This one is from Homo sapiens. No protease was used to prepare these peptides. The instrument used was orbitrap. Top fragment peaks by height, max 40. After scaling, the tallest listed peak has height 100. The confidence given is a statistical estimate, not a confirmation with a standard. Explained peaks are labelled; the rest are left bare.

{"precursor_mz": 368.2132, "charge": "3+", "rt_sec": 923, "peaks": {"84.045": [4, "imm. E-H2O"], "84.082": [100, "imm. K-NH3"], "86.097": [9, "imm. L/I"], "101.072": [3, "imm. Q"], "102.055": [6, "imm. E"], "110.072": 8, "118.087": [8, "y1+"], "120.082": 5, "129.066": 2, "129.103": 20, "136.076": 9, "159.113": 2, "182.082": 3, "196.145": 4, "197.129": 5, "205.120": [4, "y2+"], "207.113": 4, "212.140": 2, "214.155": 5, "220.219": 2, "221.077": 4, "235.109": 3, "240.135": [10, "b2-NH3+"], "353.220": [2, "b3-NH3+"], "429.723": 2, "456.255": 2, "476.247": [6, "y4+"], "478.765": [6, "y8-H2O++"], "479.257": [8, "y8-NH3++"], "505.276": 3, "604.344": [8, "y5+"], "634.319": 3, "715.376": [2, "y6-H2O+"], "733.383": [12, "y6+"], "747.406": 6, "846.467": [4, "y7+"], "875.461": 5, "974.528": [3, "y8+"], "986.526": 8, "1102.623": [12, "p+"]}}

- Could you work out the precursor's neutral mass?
  First m/z − 1.00728, then × 3: 1101.618 Da.

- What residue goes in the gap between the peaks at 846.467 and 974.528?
  The peaks are 128.061 apart, matching glutamine (Q) with residue mass 128.059.

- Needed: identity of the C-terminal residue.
  Valine, symbol V.

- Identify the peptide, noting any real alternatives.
  KQIEKRDSV - high

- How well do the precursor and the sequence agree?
  Referenced to the computed m/z of 368.2120, the error is +3.2 ppm.

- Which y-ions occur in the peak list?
  y1, y2, y4, y5, y6, y7 and y8.

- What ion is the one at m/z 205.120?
  What appears at m/z 205.120 is y2+, namely the last 2 residues (SV), charge 1+.